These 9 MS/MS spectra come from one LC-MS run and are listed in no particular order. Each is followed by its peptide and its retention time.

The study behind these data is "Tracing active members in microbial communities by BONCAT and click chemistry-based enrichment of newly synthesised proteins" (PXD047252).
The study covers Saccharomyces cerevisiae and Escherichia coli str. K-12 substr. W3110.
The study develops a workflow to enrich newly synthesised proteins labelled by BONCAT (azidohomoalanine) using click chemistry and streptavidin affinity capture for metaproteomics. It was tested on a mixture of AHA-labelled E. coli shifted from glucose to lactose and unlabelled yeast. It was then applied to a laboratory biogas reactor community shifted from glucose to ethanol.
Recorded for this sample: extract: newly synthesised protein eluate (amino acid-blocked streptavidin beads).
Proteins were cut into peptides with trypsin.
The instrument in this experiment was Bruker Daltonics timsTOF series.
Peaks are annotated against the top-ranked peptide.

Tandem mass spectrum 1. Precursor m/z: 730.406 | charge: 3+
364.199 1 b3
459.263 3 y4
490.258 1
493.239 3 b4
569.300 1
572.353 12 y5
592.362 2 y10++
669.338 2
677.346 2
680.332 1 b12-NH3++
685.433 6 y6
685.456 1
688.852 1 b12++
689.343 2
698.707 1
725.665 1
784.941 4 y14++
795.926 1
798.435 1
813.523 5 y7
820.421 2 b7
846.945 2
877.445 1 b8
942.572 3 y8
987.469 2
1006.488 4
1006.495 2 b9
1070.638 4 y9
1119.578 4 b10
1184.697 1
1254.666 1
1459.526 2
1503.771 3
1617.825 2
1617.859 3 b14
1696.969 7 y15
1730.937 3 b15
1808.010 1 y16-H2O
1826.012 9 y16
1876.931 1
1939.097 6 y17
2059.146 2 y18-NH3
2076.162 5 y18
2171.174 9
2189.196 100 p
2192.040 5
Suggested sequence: (ac)-AHIEKQAGELQEKLIAVNR
Probability: 0.99
RT: 29.5 min

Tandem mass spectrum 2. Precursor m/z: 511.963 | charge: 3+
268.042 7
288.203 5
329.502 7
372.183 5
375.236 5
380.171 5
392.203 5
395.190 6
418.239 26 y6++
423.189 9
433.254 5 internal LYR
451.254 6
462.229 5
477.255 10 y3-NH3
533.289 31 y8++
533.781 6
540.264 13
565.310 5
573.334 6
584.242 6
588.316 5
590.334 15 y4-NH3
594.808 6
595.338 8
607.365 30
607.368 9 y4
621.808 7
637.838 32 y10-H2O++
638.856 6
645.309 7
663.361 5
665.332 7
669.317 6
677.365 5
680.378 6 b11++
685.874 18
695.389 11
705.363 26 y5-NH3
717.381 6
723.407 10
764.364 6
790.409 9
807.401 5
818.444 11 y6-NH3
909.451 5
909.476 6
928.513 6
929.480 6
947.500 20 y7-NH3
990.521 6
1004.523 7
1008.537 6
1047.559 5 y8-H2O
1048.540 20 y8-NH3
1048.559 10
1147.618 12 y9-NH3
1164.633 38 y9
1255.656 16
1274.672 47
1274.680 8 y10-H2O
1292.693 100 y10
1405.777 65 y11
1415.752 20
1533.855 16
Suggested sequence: KIQVTELDLYRR
Probability: 0.99
RT: 25.4 min

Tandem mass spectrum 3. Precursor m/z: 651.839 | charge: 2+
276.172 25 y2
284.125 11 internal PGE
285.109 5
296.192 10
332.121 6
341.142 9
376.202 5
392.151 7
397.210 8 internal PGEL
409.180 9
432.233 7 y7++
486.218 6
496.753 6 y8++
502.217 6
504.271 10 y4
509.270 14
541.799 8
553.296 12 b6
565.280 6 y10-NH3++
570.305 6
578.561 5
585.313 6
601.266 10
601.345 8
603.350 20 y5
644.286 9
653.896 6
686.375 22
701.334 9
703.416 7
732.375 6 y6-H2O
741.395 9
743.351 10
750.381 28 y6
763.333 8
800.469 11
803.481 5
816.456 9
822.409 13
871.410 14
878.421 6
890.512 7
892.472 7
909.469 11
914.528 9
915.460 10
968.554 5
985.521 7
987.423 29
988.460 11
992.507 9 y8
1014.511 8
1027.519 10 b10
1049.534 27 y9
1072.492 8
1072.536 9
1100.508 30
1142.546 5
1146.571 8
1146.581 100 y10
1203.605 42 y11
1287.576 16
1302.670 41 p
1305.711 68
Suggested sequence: VGPGELM(ox)VIDTR
Probability: 0.99
RT: 33.7 min

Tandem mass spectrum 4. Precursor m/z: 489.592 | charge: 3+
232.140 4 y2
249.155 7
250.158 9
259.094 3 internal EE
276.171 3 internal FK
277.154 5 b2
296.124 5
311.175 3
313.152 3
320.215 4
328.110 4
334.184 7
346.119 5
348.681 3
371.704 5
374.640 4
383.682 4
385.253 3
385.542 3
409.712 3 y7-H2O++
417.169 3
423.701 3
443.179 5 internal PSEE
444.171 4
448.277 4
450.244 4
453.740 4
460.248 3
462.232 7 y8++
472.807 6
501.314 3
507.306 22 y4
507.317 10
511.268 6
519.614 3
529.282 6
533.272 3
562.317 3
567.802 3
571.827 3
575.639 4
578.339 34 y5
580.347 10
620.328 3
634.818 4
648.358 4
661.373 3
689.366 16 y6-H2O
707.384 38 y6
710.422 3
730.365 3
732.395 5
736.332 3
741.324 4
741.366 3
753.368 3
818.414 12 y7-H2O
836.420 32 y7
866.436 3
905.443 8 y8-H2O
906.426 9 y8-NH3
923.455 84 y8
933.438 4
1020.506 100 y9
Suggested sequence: YLGLPSEEAFKGR
Probability: 0.99
RT: 29.1 min

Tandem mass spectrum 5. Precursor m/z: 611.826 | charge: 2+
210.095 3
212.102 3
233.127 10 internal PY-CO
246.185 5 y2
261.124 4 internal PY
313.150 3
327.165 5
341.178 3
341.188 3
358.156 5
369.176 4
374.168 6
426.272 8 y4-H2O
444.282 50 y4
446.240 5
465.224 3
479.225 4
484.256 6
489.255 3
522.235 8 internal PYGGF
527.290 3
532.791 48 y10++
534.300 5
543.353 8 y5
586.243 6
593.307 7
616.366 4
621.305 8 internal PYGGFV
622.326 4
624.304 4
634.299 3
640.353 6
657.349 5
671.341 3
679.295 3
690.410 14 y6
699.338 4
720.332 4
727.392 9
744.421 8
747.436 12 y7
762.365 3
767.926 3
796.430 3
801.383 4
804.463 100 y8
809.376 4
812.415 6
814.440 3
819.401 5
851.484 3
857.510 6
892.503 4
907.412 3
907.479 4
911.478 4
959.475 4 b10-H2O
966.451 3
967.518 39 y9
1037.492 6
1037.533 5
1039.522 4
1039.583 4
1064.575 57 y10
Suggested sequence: GTPYGGFVPTVK
Probability: 0.99
RT: 30.8 min

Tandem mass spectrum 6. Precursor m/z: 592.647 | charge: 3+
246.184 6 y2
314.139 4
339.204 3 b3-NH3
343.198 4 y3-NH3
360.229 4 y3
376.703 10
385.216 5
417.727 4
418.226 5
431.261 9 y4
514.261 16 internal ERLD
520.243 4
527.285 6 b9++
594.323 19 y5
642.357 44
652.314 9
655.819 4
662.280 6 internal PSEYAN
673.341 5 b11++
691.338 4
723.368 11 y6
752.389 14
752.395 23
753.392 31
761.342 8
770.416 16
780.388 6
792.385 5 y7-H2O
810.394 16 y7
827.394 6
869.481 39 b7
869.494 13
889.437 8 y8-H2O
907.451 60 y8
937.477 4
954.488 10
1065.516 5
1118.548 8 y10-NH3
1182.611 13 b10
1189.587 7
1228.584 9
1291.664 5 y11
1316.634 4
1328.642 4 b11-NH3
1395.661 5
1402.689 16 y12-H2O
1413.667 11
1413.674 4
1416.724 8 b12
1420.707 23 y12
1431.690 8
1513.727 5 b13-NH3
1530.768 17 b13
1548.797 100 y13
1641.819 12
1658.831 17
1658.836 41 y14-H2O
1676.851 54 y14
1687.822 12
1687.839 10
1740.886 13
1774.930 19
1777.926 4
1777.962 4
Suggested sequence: VQKERLDPSEYANVK
Probability: 0.99
RT: 20.1 min

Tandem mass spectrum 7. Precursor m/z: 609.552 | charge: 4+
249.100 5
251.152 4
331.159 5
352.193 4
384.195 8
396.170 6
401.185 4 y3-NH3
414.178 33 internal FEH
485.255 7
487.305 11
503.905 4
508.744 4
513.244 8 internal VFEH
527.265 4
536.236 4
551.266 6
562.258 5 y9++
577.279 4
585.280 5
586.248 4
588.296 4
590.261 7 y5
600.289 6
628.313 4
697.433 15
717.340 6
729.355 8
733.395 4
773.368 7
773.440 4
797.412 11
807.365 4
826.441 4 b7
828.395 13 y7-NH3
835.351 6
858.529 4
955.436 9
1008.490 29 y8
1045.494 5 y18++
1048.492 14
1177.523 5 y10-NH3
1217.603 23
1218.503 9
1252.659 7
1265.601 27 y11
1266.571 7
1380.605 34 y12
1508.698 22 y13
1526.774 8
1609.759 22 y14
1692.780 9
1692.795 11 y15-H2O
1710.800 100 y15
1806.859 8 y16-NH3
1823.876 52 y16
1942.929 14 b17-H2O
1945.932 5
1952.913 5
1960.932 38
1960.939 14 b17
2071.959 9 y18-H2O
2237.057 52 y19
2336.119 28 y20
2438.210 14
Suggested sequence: VVFEHITTKDAADYVRDGNER
Probability: 0.99
RT: 25.0 min

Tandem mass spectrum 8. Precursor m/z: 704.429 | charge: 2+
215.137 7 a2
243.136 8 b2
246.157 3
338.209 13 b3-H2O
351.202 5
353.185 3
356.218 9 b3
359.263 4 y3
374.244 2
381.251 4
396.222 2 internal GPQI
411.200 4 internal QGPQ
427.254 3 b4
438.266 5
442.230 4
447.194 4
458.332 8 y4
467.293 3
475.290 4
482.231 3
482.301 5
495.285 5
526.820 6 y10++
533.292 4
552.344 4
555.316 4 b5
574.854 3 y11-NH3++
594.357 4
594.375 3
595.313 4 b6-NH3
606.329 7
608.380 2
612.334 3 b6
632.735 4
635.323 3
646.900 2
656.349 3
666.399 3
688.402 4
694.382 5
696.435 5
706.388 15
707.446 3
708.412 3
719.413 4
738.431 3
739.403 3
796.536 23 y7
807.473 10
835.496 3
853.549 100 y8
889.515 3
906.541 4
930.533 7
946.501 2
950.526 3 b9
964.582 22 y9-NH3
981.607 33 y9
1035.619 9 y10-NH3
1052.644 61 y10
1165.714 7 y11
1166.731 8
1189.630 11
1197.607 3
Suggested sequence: ELIAQGPQIVLVK
Probability: 0.99
RT: 37.9 min

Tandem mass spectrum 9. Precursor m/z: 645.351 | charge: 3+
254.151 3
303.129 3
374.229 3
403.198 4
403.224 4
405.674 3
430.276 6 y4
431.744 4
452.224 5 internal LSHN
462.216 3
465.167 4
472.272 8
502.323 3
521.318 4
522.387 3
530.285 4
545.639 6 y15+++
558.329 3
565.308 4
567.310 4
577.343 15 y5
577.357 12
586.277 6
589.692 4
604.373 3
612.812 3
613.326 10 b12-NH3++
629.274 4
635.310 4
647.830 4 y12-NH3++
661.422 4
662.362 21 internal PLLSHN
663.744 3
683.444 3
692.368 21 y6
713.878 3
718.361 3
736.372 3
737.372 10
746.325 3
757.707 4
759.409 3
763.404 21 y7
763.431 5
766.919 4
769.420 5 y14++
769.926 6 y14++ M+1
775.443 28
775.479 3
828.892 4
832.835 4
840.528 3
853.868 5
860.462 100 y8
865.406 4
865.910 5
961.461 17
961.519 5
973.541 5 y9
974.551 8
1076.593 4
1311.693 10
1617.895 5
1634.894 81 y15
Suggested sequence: ADLPLLSHNLPADFAALR
Probability: 0.99
RT: 44.0 min